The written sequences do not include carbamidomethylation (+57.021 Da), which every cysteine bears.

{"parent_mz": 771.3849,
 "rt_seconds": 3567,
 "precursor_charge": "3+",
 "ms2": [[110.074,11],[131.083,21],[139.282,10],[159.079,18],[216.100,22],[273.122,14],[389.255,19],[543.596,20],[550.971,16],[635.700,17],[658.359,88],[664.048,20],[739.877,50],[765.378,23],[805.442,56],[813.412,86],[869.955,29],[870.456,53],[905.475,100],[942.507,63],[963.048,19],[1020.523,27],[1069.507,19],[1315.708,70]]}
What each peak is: [(905.475, "y_15++"), (658.359, "y_11++"), (813.412, "y_13++"), (1315.708, "y_11+"), (942.507, "y_8+"), (805.442, "y_7+"), (870.456, "y_14++ isotope"), (739.877, "y_12++"), (869.955, "y_14++"), (1020.523, "y_17++"), (765.378, "parent-H2O+++"), (216.100, "int NT"), (131.083, "a_2+"), (1069.507, "b_19++"), (389.255, "y_3+"), (159.079, "b_2+"), (273.122, "b_3+"), (110.074, "Imm-H")]
Rank 1: SANTEALM[+15.9949]YPLYHSLTDLTR 99%
Molecular formula: C101H158N26O34S
Calculated monoisotopic mass: 2311.1154 Da
Mass error: +7.5 ppm
Intensity explained: 88%
From protein: Stromelysin-1 (MMP3, P08254)
Organism: Homo sapiens
Measured neutral mass: 2311.133 Da
Order not fixed by the main ion series: S1-A2, T4-E5, P10-Y12, S14-D17, L18-T19

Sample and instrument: The sample analysed here came from Homo sapiens. Fragmented using HCD.